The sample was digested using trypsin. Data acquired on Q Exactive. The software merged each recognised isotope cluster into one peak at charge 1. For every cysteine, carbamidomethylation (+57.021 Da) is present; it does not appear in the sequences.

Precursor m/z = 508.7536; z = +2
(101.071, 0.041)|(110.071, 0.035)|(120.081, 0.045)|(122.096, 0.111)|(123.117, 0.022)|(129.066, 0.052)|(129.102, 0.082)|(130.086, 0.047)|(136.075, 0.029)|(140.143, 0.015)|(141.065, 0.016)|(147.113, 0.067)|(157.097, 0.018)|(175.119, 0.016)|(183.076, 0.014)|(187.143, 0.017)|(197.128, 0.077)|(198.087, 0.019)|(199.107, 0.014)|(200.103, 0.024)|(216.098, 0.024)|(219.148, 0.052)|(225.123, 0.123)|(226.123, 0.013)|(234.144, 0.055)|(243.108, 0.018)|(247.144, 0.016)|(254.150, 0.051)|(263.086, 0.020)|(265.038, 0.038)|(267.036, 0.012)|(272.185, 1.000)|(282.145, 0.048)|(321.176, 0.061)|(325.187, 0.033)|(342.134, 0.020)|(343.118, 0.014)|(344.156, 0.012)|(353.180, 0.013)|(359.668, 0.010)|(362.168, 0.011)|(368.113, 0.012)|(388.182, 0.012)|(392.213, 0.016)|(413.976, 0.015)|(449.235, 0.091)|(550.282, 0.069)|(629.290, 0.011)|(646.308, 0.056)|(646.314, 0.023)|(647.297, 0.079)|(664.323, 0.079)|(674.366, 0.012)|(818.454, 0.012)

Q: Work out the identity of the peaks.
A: y1 (147.11); y2 (234.14); y3 (321.18); y4 (392.21); y5 (449.24); y6 (550.28); y7 (664.32); b2 (225.12); b3 (282.15); b4 (353.18); y1-H2O (129.10); y1-NH3 (130.09); y7-H2O (646.31); y7-NH3 (647.30); y8-NH3++ (359.67); y9-NH3++ (388.18); a2 (197.13); a3 (254.15); a4 (325.19); internal GAS-H2O (198.09); internal GAS (216.10); internal GAN (243.11); internal GANT (344.16); immonium Q (101.07)

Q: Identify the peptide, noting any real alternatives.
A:
- (-17.03)-QLGANTGASSK (prob. 0.99)